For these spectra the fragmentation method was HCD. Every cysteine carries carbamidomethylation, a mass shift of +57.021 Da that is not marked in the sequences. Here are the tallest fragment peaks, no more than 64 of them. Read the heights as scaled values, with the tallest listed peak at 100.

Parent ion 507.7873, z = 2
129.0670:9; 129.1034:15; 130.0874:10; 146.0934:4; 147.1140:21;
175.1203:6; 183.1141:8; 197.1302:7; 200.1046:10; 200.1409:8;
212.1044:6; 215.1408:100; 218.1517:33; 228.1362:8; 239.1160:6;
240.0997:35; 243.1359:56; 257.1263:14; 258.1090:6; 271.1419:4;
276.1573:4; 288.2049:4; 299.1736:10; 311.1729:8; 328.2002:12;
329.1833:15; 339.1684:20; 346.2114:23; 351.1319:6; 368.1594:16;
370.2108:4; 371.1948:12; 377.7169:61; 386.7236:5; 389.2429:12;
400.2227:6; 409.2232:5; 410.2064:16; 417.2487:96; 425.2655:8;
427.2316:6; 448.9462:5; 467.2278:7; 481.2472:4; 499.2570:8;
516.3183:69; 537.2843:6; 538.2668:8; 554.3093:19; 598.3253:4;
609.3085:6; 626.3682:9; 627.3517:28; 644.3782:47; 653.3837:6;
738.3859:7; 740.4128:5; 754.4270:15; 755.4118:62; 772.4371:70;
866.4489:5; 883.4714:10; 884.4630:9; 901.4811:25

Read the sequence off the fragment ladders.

The precursor's neutral mass is 1013.560 Da, given m/z 507.7873 and charge 2+.

y ions in order from the C-terminus, measured from water plus a proton (19.018):
y1 147.1140: +128.0962 = K
y2 218.1517: +71.0377 = A
y3 346.2114: +128.0597 = Q
y4 417.2487: +71.0373 = A
y5 516.3183: +99.0696 = V
y6 644.3782: +128.0599 = Q
y7 772.4371: +128.0589 = Q
y8 901.4811: +129.0440 = E
The whole peptide (MH+) lies 113.09 above the last y ion, matching L/I

With a proton (1.007) as the starting point, the b ladder from the N-terminus reads:
b2 243.1359: +242.1286 = possibly E + L/I, or K + N
b3 371.1948: +128.0589 = Q
b4 499.2570: +128.0622 = Q
b5 598.3253: +99.0683 = V

Record: peptide LEQQVAQAK, matched; mass 1013.551 Da, calculated. The ladders do not distinguish L from I.

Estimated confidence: very strong, 99%
Marked peaks: y1-18 = 129.1034; y1-17 = 130.0874; y1 = 147.1140; int(AQ) = 200.1046; y2-18 = 200.1409; a2 = 215.1408; y2 = 218.1517; int(QV) = 228.1362; int(EQ-18) = 240.0997; b2 = 243.1359; int(QQ) = 257.1263; int(EQ) = 258.1090; int(AQA) = 271.1419; int(QVA) = 299.1736; y3-18 = 328.2002; y3-17 = 329.1833; y3 = 346.2114; int(VAQA) = 370.2108; b3 = 371.1948; y7^2+ = 386.7236; y4-17 = 400.2227; y4 = 417.2487; int(QQVA) = 427.2316; b4-18 = 481.2472; b4 = 499.2570; y5 = 516.3183; b5 = 598.3253; y6-17 = 627.3517; y6 = 644.3782; y7-17 = 755.4118; y7 = 772.4371; y8-18 = 883.4714; y8-17 = 884.4630; y8 = 901.4811